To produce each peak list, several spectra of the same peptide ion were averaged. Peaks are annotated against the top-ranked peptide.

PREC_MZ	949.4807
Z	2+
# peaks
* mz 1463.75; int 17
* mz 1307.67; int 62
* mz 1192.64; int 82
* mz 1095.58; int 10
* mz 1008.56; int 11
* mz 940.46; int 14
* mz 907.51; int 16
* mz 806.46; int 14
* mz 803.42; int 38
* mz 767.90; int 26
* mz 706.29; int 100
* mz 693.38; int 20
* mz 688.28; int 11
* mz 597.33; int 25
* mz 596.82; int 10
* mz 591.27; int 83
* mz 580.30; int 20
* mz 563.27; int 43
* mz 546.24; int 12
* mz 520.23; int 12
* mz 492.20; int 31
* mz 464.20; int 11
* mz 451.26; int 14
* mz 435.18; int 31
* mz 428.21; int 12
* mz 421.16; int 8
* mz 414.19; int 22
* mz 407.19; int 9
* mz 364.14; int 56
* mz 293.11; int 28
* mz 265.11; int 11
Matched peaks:
451.26,y(3)
580.30,y(4)
693.38,y(5)
806.46,y(6)
907.51,y(7)
1008.56,y(8)
1095.58,y(9)
1192.64,y(10)
596.82,y(10)++
1307.67,y(11)
1463.75,y(13)
767.90,y(14)++
803.42,y(15)++
293.11,b(2)
364.14,b(3)
435.18,b(4)
492.20,b(5)
591.27,b(6)
706.29,b(7)
563.27,y(4)-NH3
688.28,b(7)-H2O
265.11,a(2)
407.19,a(4)
464.20,a(5)
940.46,precursor-H2O++
Top hit: YEAAGVDPSTTLLEYLR
How sure: 0.99
Bonds covered: 13 of 16

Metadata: Sample: Zea mays. Peptides were fragmented with CID.